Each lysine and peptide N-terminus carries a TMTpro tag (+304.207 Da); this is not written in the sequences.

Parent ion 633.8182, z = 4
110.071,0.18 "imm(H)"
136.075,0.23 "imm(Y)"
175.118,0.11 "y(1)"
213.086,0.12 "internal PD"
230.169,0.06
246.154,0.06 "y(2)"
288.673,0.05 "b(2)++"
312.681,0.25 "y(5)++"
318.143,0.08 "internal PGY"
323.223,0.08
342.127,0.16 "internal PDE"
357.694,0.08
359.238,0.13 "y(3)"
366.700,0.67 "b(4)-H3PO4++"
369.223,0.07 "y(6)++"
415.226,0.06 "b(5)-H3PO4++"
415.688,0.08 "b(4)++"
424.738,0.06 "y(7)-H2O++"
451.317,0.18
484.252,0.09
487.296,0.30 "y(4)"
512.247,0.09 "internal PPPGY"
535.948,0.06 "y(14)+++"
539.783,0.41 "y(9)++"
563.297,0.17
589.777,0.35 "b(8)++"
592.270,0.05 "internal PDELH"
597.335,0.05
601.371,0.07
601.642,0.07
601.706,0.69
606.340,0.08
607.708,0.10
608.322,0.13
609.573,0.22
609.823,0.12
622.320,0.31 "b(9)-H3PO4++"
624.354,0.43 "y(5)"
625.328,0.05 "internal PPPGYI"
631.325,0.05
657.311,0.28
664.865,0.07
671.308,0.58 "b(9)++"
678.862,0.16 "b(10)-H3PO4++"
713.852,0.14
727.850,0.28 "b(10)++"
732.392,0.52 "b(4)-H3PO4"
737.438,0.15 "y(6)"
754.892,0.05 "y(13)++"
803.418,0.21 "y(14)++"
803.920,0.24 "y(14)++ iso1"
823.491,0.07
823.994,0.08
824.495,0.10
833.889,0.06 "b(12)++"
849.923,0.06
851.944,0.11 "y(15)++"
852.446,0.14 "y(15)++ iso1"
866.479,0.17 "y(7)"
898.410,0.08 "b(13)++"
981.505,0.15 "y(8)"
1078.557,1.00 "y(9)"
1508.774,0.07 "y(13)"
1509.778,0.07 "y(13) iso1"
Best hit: DRSS[Phospho]PPPGYIPDELHQIAR
Confidence: highly likely, 85%
Also possible: DRS[Phospho]SPPPGYIPDELHQIAR [less likely, 15%]
Elemental formula: C102[13C]7H172N29[15N]2O36P
Calculated monoisotopic mass: 2531.2494 Da
Intensity explained: 74%
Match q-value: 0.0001
Precursor neutral mass: 2531.244 Da

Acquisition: Sample details: fraction: 7. The protease used was trypsin. Ions fragmented via HCD.